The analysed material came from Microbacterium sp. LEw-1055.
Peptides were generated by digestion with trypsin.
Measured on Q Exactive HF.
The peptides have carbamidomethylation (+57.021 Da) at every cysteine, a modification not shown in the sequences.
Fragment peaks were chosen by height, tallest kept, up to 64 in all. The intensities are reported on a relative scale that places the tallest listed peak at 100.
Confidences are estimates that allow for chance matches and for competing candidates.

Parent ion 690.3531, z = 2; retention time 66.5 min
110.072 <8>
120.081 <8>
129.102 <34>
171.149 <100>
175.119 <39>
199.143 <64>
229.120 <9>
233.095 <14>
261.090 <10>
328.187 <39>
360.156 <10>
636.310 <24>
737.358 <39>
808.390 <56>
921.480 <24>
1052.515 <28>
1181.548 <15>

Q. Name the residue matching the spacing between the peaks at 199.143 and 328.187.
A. The step is 129.044; glutamate (E) has residue mass 129.043 and matches it.

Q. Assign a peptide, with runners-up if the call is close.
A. VVEMLATGEFQR (0.99)

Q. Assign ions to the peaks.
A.
| m/z | ion |
|---|---|
| 120.081 | immonium F |
| 171.149 | a_2 |
| 175.119 | y_1 |
| 199.143 | b_2 |
| 229.120 | int VE |
| 233.095 | int EM-CO |
| 261.090 | int EM |
| 328.187 | b_3 |
| 360.156 | int VEM |
| 636.310 | y_5 |
| 737.358 | y_6 |
| 808.390 | y_7 |
| 921.480 | y_8 |
| 1052.515 | y_9 |